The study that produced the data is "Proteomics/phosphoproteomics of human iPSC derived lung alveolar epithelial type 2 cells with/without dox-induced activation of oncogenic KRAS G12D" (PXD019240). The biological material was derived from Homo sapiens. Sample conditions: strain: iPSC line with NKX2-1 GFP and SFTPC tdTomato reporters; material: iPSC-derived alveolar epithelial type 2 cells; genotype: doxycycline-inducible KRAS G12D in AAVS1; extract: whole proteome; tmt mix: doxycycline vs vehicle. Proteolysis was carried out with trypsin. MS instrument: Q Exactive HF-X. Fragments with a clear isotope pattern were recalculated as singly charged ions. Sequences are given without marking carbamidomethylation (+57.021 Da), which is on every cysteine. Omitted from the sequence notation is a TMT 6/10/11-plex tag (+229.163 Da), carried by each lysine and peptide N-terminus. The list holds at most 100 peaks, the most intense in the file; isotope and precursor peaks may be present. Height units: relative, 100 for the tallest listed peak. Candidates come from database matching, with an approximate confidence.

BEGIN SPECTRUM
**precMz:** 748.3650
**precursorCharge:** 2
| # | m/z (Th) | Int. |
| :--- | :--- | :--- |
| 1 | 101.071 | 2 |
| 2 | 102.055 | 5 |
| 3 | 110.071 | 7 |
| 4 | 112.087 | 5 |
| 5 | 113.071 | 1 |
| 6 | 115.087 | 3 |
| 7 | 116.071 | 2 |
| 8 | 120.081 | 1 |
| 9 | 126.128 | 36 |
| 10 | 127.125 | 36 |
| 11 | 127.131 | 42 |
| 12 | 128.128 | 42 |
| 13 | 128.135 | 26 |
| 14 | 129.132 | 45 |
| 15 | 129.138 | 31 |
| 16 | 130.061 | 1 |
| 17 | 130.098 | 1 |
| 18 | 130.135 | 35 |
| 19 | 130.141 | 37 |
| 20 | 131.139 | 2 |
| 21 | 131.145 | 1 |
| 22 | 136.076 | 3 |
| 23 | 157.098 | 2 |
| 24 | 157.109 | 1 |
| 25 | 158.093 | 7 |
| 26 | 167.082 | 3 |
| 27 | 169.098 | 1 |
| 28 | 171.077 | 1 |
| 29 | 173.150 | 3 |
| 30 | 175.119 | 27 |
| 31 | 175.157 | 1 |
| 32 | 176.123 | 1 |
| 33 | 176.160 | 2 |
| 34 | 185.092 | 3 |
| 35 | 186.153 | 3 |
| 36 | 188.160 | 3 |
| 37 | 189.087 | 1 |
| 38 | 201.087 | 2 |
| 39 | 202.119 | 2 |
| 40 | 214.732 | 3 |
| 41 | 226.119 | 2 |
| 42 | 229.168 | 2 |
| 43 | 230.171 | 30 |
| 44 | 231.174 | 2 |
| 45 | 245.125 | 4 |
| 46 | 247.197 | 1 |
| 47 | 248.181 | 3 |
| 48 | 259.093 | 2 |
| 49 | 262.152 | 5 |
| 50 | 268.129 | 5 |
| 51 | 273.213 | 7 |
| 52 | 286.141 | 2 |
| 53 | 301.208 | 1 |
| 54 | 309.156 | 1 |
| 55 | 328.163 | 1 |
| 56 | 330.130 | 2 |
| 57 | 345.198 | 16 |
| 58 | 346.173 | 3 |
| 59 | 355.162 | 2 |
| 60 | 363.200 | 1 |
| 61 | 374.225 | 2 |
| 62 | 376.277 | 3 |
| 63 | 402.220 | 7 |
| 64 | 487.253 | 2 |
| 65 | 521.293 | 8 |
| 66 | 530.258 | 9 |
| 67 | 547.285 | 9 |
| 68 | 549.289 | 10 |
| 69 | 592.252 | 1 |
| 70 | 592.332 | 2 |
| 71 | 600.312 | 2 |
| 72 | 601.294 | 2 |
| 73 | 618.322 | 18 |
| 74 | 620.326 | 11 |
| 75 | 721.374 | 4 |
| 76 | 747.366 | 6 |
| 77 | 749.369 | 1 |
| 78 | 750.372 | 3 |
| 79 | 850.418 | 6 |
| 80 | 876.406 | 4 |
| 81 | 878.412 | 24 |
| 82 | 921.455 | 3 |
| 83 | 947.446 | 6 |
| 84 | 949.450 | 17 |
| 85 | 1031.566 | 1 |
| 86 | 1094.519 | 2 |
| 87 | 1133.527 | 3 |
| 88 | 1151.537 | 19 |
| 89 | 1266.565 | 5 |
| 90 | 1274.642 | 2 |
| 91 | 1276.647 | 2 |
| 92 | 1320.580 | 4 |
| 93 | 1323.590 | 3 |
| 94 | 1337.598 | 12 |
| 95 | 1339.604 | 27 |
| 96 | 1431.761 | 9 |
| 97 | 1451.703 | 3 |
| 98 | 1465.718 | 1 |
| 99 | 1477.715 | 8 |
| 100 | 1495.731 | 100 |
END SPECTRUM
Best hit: DGFAEEAPSTSR, probability 99%
Mods: only the fixed ones
Calculated mass: 1494.7153 Da
Explained intensity: 81%
Backbone bonds with an ion: 9 of 11
Source protein: Non-structural maintenance of chromosomes element 3 homolog (NSMCE3, Q96MG7)
Residues: 41-52
Species: Homo sapiens
Residues the ladder does not order: P8-S9
Peak identities:
175.119: y1
262.152: y2
363.200: y3
547.285: y5
618.322: y6
876.406: y8
947.446: y9
1094.519: y10
1151.537: y11
345.198: b1
402.220: b2
549.289: b3
620.326: b4
878.412: b6
949.450: b7
1133.527: b9
157.109: y1-H2O
158.093: y1-NH3
245.125: y2-NH3
346.173: y3-NH3
530.258: y5-NH3
600.312: y6-H2O
601.294: y6-NH3
374.225: a2
521.293: a3
592.332: a4
850.418: a6
921.455: a7
1495.731: parent
268.129: int PST-H2O
286.141: int PST
330.130: int AEE
102.055: E immonium
112.087: R-NH3 immonium
120.081: F immonium
230.171: tag ion
126.128: tag reporter
127.125: tag reporter
127.131: tag reporter
128.128: tag reporter
128.135: tag reporter
129.132: tag reporter
129.138: tag reporter
130.135: tag reporter
130.141: tag reporter
131.139: tag reporter
131.145: tag reporter
176.123: y1 iso1
231.174: tag ion iso1